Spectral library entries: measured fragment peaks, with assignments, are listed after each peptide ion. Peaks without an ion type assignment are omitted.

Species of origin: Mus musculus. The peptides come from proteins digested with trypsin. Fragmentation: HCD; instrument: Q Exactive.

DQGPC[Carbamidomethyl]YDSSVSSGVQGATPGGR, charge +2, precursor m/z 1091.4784
133.04 (6.1)(Imm-C(cam)) 175.12 (10.1)(y1) 203.07 (2.8)(int. DS)
216.10 (2.9)(a2) 230.10 (4.4)(int. PC[Carbamidomethyl]-CO) 232.14 (5.1)(y2)
244.09 (7.1)(b2) 258.09 (12.4)(int. PC[Carbamidomethyl]) 283.14 (6.3)(int. QGP)
289.16 (2.8)(y3) 301.11 (5.0)(b3) 315.11 (14.9)(int. GPC[Carbamidomethyl])
369.19 (9.4)(y4-NH3) 386.21 (100.0)(y4) 421.15 (2.5)(int. PC[Carbamidomethyl]Y)
487.26 (28.9)(y5) 536.18 (23.7)(int. PC[Carbamidomethyl]YD) 558.30 (6.9)(y6)
615.32 (33.7)(y7) 623.21 (5.1)(int. PC[Carbamidomethyl]YDS) 703.25 (5.1)(b6-H2O)
726.35 (6.9)(y8-NH3) 743.38 (28.1)(y8) 842.44 (8.2)(y9)
899.47 (25.9)(y10) 986.50 (27.9)(y11) 1055.52 (5.1)(y12-H2O)
1073.54 (74.6)(y12) 1172.60 (24.8)(y13) 1259.64 (28.8)(y14)
1346.67 (38.2)(y15) 1443.68 (5.6)(y16-H2O) 1461.69 (39.3)(y16)
1624.75 (18.1)(y17) 1784.78 (6.1)(y18)
Probability: 0.99

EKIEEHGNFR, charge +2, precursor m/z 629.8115
120.08 (11.5)(Imm-F) 158.09 (6.0)(y1-NH3) 175.12 (36.3)(y1)
215.14 (8.0)(int. IE-CO) 240.13 (80.2)(b2-H2O) 243.13 (7.1)(int. IE)
258.14 (18.3)(b2) 262.12 (6.9)(int. NF) 315.66 (9.6)(y5²⁺)
353.22 (15.9)(b3-H2O) 371.17 (5.4)(y6-H2O²⁺) 371.23 (25.0)(b3)
435.69 (9.3)(y7-H2O²⁺) 444.70 (6.5)(y7²⁺) 493.25 (43.7)(y4)
500.27 (5.3)(b4) 501.24 (11.9)(y8²⁺) 565.29 (11.1)(y9²⁺)
613.28 (6.5)(y5-NH3) 620.81 (19.4)(p-H2O²⁺) 741.34 (6.2)(y6-H2O)
759.35 (52.2)(y6) 870.38 (11.9)(y7-H2O) 871.37 (6.3)(y7-NH3)
888.40 (100.0)(y7) 1001.48 (72.4)(y8)
Probability: 0.99

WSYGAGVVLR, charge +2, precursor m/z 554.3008
136.08 (81.3)(Imm-Y) 158.09 (8.5)(y1-NH3) 159.09 (91.7)(Imm-W)
175.12 (79.9)(y1) 246.13 (100.0)(a2) 256.17 (8.4)(int. GVV)
271.18 (10.9)(y2-NH3) 274.12 (12.0)(b2) 288.20 (8.1)(y2)
543.36 (11.4)(y5) 671.42 (59.3)(y7) 834.48 (54.9)(y8)
921.52 (50.0)(y9)
Probability: 0.99

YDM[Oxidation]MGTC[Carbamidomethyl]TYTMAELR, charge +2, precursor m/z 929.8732
136.08 (84.1)(Imm-Y) 158.09 (4.5)(y1-NH3) 175.12 (51.0)(y1)
203.09 (11.5)(int. MA) 251.10 (21.5)(a2) 263.07 (15.8)(int. DM[Oxidation])
271.18 (4.7)(y2-NH3) 279.10 (67.0)(b2) 288.20 (61.4)(y2)
362.14 (14.1)(b3-CH4SO) 408.12 (5.6)(b3-H2O) 417.25 (18.7)(y3)
426.13 (37.2)(b3) 488.29 (27.0)(y4) 619.33 (22.4)(y5)
720.37 (33.3)(y6) 883.44 (35.4)(y7) 984.48 (44.9)(y8)
1126.51 (4.3)(y9-H2O) 1144.51 (66.9)(y9) 1245.57 (37.2)(y10)
1284.57 (15.7)(y11-H2O) 1302.58 (100.0)(y11) 1433.63 (21.6)(y12)
Probability: 0.98

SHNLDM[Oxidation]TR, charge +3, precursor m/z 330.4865
129.58 (32.0)(y2-H2O²⁺) 158.09 (15.0)(y1-NH3) 175.12 (84.8)(y1)
197.10 (7.1)(a2) 200.14 (6.6)(int. NL-CO) 207.09 (5.5)(b2-H2O)
224.12 (9.1)(int. HN-CO) 225.10 (100.0)(b2) 228.13 (3.1)(int. NL)
252.11 (9.1)(int. HN) 276.17 (28.7)(y2) 321.13 (13.0)(b3-H2O)
322.12 (7.3)(b3-NH3) 339.14 (49.8)(b3) 359.20 (31.9)(y3-CH4SO)
423.20 (14.4)(y3) 452.23 (11.2)(b4) 474.23 (12.1)(y4-CH4SO)
567.25 (7.5)(b5)
Probability: 0.99

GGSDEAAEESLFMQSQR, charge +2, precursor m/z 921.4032
120.08 (11.1)(Imm-F) 175.12 (38.3)(y1) 201.09 (17.2)(int. EA)
202.08 (9.3)(b3) 203.07 (13.4)(int. SD) 216.10 (10.1)(int. QS)
245.08 (18.3)(int. DE) 299.10 (20.0)(b4-H2O) 303.18 (9.3)(y2)
316.11 (14.7)(int. DEA) 317.11 (16.8)(b4) 332.11 (8.9)(int. SDE)
373.18 (11.6)(y3-NH3) 390.21 (28.0)(y3) 428.14 (14.0)(b5-H2O)
446.15 (4.9)(b5) 517.19 (9.6)(b6) 518.27 (29.9)(y4)
570.22 (8.6)(b7-H2O) 649.31 (56.3)(y5) 796.38 (63.9)(y6)
909.46 (34.6)(y7) 996.49 (91.0)(y8) 1107.52 (11.1)(y9-H2O)
1125.54 (85.8)(y9) 1236.56 (11.8)(y10-H2O) 1254.58 (90.1)(y10)
1307.60 (13.3)(y11-H2O) 1325.62 (100.0)(y11) 1396.65 (59.3)(y12)
1525.69 (4.4)(y13)
Probability: 0.99